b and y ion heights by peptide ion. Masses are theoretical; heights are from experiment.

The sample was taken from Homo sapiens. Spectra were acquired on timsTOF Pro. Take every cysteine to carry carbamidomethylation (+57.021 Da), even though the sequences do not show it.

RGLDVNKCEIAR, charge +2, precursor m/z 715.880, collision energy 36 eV
246.156;100.0 y2
359.240;52.2 y3
442.241;98.9 b4
488.283;30.0 y4
541.309;25.6 b5
648.313;31.1 y5
655.352;31.1 b6
776.408;11.1 y6
783.447;23.3 b7
943.478;26.7 b8
989.520;26.7 y8
1072.520;11.1 b9
1104.547;11.1 y9
1256.642;11.1 b11
1274.652;25.6 y11

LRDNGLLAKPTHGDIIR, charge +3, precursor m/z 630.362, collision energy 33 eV
270.192;17.0 b2
288.203;2.6 y2
335.188;21.9 b6 2+
355.701;56.8 y6 2+
385.219;13.9 b3
391.730;7.7 b7 2+
401.287;32.9 y3
406.225;48.3 y7 2+
454.751;83.3 y8 2+
491.296;13.6 b9 2+
499.262;9.8 b4
516.314;15.9 y4
518.799;15.9 y9 2+
539.822;28.5 b10 2+
554.317;13.1 y10 2+
556.284;45.8 b5
573.336;96.7 y5
590.346;11.6 b11 2+
610.859;10.0 y11 2+
658.875;27.0 b12 2+
669.368;41.1 b6
687.386;23.4 b13 2+
695.912;16.7 y13 2+
710.394;39.6 y6
744.900;24.4 b14 2+
782.452;54.2 b7
801.442;20.3 b15 2+
810.447;21.3 y15 2+
811.442;33.9 y7
853.489;85.8 b8
857.984;10.5 b16 2+
908.495;100.0 y8
981.584;45.2 b9
1036.590;14.4 y9
1107.627;10.3 y10
1179.684;17.0 b11

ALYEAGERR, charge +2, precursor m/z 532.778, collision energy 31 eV
331.220;95.2 y2
348.192;64.8 b3
460.263;8.0 y3
477.234;18.4 b4
517.284;66.4 y4
588.321;100.0 y5
605.293;70.4 b6
717.364;98.4 y6
734.336;39.2 b7
880.427;36.8 y7
890.437;44.0 b8
993.511;8.0 y8

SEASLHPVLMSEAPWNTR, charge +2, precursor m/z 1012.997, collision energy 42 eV
288.119;18.8 b3
375.151;8.7 b4
488.235;37.0 b5
625.294;100.0 b6
673.342;18.8 y5
722.347;18.8 b7
744.379;45.7 y6
821.415;16.7 b8
873.421;35.5 y7
934.499;7.2 b9
960.453;32.6 y8
1065.540;34.8 b10
1204.578;8.0 y10
1400.699;34.8 y12

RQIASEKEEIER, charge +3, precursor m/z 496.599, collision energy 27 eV
285.167;4.2 b2
304.162;16.0 y2
398.251;3.8 b3
402.217;18.6 y6 2+
417.246;37.6 y3
466.738;17.1 y7 2+
469.288;21.7 b4
471.754;22.1 b8 2+
510.254;20.9 y8 2+
546.288;45.6 y4
556.320;29.3 b5
657.338;24.0 b11 2+
666.344;8.0 y11 2+
675.331;100.0 y5
685.363;40.7 b6
803.426;4.2 y6
813.458;8.7 b7
932.468;23.6 y7
942.500;9.9 b8
1019.500;9.1 y8
1090.537;3.8 y9

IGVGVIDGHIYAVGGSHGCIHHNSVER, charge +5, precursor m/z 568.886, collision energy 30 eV
304.162;43.9 y2
371.186;79.8 y6 2+
403.230;15.8 y3
439.715;18.7 y7 2+
481.277;19.4 b10 2+
490.262;36.7 y4
576.272;39.6 y9 2+
604.305;100.0 y5
604.783;36.7 y10 2+
673.313;71.9 y11 2+
716.829;28.1 y12 2+
741.364;28.8 y6
745.339;7.2 y13 2+
773.850;64.7 y14 2+
823.384;18.0 y15 2+
845.439;31.7 b18 2+
848.462;7.2 b9
858.903;18.0 y16 2+
878.423;24.5 y7
940.434;50.3 y17 2+
991.507;19.4 y8
996.977;54.0 y18 2+
1065.506;7.2 y19 2+
1151.530;59.0 y21 2+
1151.537;18.0 y9
1208.559;15.8 y10
1432.650;19.4 y12

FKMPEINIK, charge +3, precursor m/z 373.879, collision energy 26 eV
260.197;58.3 y2
276.171;24.0 b2
357.213;75.0 y6 2+
374.240;53.1 y3
407.211;53.1 b3
487.324;100.0 y4
616.366;49.0 y5
633.307;46.9 b5
713.419;29.2 y6
844.460;49.0 y7

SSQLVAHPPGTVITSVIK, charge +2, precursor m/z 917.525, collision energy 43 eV
260.197;36.6 y2
303.130;29.4 b3
359.265;14.4 y3
416.214;24.2 b4
446.297;36.6 y4
515.282;15.7 b5
547.345;22.2 y5
586.320;35.9 b6
660.429;20.9 y6
723.378;100.0 b7
759.497;25.5 y7
820.431;14.4 b8
917.484;20.3 b9
917.567;28.1 y9
1014.619;7.8 y10
1111.672;16.3 y11
1174.621;6.5 b12
1248.731;6.5 y12
1287.706;34.6 b13
1475.785;36.6 b15

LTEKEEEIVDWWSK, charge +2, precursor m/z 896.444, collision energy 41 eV
234.145;31.8 y2
344.182;90.9 b3
420.224;60.0 y3
472.277;100.0 b4
601.319;61.8 b5
606.303;42.7 y4
721.330;43.6 y5
730.362;32.7 b6
820.399;60.0 y6
859.404;32.7 b7
933.483;10.0 y7
972.488;36.4 b8
1062.526;28.2 y8
1071.557;23.6 b9
1186.584;20.0 b10
1320.611;19.1 y10
1372.663;10.0 b11

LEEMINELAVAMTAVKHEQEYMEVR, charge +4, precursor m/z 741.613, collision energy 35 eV
243.134;100.0 b2
274.187;37.4 y2
372.177;18.7 b3
503.217;15.5 b4
534.270;30.0 y4
610.772;32.1 y9 2+
616.301;12.3 b5
674.819;24.1 y10 2+
697.334;17.7 y5
730.344;11.2 b6
759.872;22.5 y12 2+
810.396;46.0 y13 2+
826.376;6.4 y6
859.387;5.3 b7
872.455;16.6 b16 2+
875.916;20.8 y14 2+
911.435;36.9 y15 2+
954.435;18.7 y7
960.969;19.8 y16 2+
972.471;5.3 b8
996.487;39.0 y17 2+
1043.508;12.3 b9
1053.030;16.6 y18 2+
1083.478;18.7 y8
1117.551;22.5 y19 2+
1142.576;23.0 b10
1174.572;34.2 y20 2+
1220.536;5.9 y9
1231.114;25.7 y21 2+
1296.635;23.5 y22 2+
1348.631;10.7 y10
1619.785;11.8 y13

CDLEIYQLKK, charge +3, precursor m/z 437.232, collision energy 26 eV
275.208;100.0 y2
276.065;47.0 b2
340.211;86.0 y5 2+
388.292;21.0 y3
389.149;66.0 b3
516.350;44.0 y4
517.816;60.0 y8 2+
518.192;36.0 b4
575.329;86.0 y9 2+
631.276;37.0 b5
679.414;55.0 y5
792.498;38.0 y6
921.540;27.0 y7

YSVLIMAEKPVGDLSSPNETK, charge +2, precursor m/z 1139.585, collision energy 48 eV
350.171;71.8 b3
463.255;48.7 b4
576.339;98.7 b5
588.299;100.0 y5
875.447;14.1 y8
907.459;42.3 b8
1035.554;29.5 b9
1047.495;16.7 y10
1243.616;26.9 y12
1371.711;91.0 y13